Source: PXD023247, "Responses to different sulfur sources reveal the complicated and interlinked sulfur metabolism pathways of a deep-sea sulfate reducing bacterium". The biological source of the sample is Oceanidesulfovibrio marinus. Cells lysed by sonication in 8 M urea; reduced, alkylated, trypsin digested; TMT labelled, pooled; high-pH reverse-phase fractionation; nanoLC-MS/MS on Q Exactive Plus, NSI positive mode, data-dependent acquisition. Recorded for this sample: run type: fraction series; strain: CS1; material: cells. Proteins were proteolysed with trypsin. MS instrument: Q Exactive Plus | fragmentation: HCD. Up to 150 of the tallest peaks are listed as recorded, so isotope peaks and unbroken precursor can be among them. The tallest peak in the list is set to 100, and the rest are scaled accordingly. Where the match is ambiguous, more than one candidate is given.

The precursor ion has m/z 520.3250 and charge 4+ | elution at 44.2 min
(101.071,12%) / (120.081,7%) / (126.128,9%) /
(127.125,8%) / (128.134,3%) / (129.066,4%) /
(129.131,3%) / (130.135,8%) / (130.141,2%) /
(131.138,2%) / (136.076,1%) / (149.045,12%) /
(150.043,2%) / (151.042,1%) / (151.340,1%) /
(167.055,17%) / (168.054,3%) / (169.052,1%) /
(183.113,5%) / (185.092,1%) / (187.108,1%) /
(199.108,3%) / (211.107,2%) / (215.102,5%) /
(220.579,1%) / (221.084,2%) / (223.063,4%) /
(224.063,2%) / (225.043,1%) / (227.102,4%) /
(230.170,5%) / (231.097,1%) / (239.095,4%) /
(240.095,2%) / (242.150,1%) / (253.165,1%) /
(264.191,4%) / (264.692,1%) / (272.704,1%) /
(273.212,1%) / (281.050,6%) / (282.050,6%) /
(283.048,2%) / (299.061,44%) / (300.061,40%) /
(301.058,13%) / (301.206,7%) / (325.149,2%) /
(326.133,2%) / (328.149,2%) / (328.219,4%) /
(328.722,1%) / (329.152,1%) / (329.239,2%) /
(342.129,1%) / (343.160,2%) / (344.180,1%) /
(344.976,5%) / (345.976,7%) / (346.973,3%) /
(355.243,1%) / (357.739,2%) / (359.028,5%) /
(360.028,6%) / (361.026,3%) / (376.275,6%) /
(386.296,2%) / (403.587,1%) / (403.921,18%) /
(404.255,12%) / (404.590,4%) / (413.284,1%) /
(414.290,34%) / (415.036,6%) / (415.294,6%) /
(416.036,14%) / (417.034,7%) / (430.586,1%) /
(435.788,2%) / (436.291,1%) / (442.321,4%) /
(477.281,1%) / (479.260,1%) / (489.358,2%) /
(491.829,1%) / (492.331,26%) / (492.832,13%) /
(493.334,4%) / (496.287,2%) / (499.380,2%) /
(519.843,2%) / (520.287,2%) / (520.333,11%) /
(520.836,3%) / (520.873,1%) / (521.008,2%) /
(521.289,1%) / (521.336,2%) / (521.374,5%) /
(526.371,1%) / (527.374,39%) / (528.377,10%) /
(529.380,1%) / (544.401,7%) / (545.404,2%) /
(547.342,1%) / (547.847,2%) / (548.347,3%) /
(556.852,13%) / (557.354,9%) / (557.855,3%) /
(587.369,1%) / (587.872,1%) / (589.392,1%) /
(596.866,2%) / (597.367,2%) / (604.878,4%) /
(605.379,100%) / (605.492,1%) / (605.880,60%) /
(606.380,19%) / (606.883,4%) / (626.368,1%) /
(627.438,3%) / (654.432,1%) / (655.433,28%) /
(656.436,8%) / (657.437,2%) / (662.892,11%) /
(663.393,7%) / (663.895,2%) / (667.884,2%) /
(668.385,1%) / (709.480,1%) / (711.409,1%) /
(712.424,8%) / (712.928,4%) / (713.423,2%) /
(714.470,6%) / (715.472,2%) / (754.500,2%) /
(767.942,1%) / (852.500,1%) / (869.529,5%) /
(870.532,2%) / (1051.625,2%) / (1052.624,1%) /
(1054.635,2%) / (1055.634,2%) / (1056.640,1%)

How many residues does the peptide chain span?
It has 14 residues.

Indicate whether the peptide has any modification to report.
Reportable modification: yes; a TMT 6/10/11-plex tag on the N-terminus and a TMT 6/10/11-plex tag on K14.

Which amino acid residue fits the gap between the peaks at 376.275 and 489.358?
The gap amounts to 113.083; the matching residue is leucine or isoleucine (L/I) at residue mass 113.084.

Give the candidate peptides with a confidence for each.
[+229.1629]-ALLQVDPELRPQLK[+229.1629] 99%

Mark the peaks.
imm Q at 101.071; reporter ion at 126.128; reporter ion at 127.125; reporter ion at 128.134; reporter ion at 129.131; reporter ion at 130.135; reporter ion at 130.141; reporter ion at 131.138; internal-VD-CO at 187.108; internal-PE-CO at 199.108; internal-VD at 215.102; internal-PE at 227.102; intact tag at 230.170; internal-LQ at 242.150; a1 at 273.212; b1 at 301.206; internal-DPE at 342.129; internal-QVD at 343.160; y4^2 at 357.739; y1 at 376.275; a2 at 386.296; y8^3 at 403.921; y8^3 isotope at 404.255; y8^3 2nd isotope at 404.590; b2 at 414.290; b2 isotope at 415.294; y5^2 at 435.788; y5^2 isotope at 436.291; y2 at 489.358; y6^2 at 492.331; y6^2 isotope at 492.832; y6^2 2nd isotope at 493.334; internal-PELR at 496.287; a3 at 499.380; b3 at 527.374; b3 isotope at 528.377; b3 2nd isotope at 529.380; y7-H2O^2 at 547.847; y7^2 at 556.852; y7^2 isotope at 557.354; y7^2 2nd isotope at 557.855; y8-NH3^2 at 596.866; y8-NH3^2 isotope at 597.367; y8^2 at 605.379; y8^2 isotope at 605.880; y8^2 2nd isotope at 606.380; y8^2 3rd isotope at 606.883; a4 at 627.438; b4 at 655.433; b4 isotope at 656.436; b4 2nd isotope at 657.437; y9^2 at 662.892; y9^2 isotope at 663.393; y9^2 2nd isotope at 663.895; y10^2 at 712.424; y10^2 isotope at 712.928; y10^2 2nd isotope at 713.423; y4 at 714.470; y4 isotope at 715.472; b5 at 754.500; y11-NH3^2 at 767.942; b6-NH3 at 852.500; b6 at 869.529; b6 isotope at 870.532

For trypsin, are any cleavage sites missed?
Missed sites: 0.

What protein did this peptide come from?
Small ribosomal subunit protein uS9 (rpsI, A0A6P1ZQ56), residues 86 to 99.

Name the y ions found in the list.
y1, y2, y4, y5, y6, y7, y8, y9 and y10.

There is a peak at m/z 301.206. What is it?
m/z 301.206 is assigned as b1, that is, the first residue (A), charge 1+.